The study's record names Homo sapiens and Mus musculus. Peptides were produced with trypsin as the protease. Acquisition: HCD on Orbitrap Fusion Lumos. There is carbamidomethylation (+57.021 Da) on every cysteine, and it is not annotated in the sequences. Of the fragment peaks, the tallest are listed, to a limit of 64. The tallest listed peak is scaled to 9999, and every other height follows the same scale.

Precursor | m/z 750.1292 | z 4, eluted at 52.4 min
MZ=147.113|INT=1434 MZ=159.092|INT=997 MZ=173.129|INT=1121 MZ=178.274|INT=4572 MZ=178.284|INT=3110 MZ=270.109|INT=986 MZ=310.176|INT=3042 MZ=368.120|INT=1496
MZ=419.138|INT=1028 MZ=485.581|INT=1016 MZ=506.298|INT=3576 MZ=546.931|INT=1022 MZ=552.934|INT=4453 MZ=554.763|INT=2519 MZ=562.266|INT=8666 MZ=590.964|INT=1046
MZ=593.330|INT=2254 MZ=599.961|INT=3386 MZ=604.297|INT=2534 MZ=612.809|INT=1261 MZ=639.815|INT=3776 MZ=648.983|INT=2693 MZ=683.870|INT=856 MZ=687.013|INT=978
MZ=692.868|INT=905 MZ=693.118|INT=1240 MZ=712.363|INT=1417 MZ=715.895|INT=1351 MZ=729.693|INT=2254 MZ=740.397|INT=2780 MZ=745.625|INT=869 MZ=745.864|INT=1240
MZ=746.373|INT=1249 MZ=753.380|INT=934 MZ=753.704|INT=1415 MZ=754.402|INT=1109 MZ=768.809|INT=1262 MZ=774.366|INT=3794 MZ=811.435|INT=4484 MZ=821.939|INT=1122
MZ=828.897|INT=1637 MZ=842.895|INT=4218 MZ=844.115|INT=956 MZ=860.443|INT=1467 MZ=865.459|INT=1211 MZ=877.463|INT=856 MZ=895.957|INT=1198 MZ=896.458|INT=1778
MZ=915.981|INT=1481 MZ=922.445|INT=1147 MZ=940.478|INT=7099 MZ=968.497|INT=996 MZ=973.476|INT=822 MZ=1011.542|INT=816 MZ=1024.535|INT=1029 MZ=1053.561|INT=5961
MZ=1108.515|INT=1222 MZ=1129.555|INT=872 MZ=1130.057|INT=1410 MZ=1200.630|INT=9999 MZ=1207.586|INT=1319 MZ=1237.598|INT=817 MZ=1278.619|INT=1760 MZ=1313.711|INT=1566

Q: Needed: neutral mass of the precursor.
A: Take the m/z, subtract 1.00728, multiply what remains by 4, and you get 2996.488 Da.

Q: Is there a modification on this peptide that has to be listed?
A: No, there is none to report.

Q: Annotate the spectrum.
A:
mz,ion
147.113,y1
310.176,y2
506.298,y4
593.330,y5
740.397,y6
811.435,y7
940.478,y8
1053.561,y9
1200.630,y10
1313.711,y11
754.402,y13 2+
860.443,y15 2+
895.957,y16 2+
877.463,y23 3+
368.120,b3
922.445,b8
1108.515,b9
554.763,b9 2+
1207.586,b10
604.297,b10 2+
1278.619,b11
639.815,b11 2+
774.366,b14 2+
842.895,b15 2+
562.266,b15 3+
599.961,b16 3+
648.983,b17 3+
729.693,b19 3+
1129.555,b20 2+
1237.598,b22-H2O 2+
745.625,precursor-H2O 4+
270.109,int PDG
159.092,W immonium
896.458,y16 2+ isotope
1130.057,b20 2+ isotope

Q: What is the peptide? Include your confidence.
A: DDHTSRPLWVAPDGHIFLEAFSPVYK
Confidence: 0.99

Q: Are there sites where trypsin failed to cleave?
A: None present.